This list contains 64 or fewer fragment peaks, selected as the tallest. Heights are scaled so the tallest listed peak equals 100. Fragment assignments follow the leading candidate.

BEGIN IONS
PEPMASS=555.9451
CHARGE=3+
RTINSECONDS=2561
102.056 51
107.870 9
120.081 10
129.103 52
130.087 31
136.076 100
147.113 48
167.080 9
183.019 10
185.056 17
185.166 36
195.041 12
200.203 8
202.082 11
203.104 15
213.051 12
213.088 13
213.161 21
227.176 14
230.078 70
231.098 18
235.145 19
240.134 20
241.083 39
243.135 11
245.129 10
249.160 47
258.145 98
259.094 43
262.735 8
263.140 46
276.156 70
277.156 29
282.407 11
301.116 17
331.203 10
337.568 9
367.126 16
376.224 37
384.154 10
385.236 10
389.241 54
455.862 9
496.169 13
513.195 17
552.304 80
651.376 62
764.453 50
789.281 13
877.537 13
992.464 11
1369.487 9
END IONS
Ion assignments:
imm. Y	136.076
y2-H2O	258.145
y4	552.304
b2	230.078
y2	276.156
y5	651.376
y3	389.241
y1-H2O	129.103
imm. E	102.056
y6	764.453
y1	147.113
internal YL-CO	249.160
internal VY	263.140
internal EE	259.094
internal EE-H2O	241.083
internal LVY	376.224
internal LV-CO	185.166
y1-NH3	130.087
internal YL	277.156
internal LV	213.161
internal VY-CO	235.145
internal TE	231.098
b3	301.116
b5-H2O	513.195
internal TE-CO	203.104
internal IL	227.176
y7	877.537
b7	789.281
internal TE-H2O	213.088
b2-NH3	213.051
internal EI	243.135
a2	202.082
b4-H2O	384.154
Ranked matches:
1. DNATEEEILVYLEK | 99%
Modifications: none
Chemical formula: C73H116N16O28
Calculated mass: 1664.8145 Da
Intensity explained: 86%
Protein: Prosaposin (PSAP, P07602)
Protein's organism: Homo sapiens
Order taken from the database: D1-N2, T4-E7

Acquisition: Sample from Homo sapiens. Digested with trypsin. Peptides were fragmented with HCD and the spectra were recorded on Q Exactive.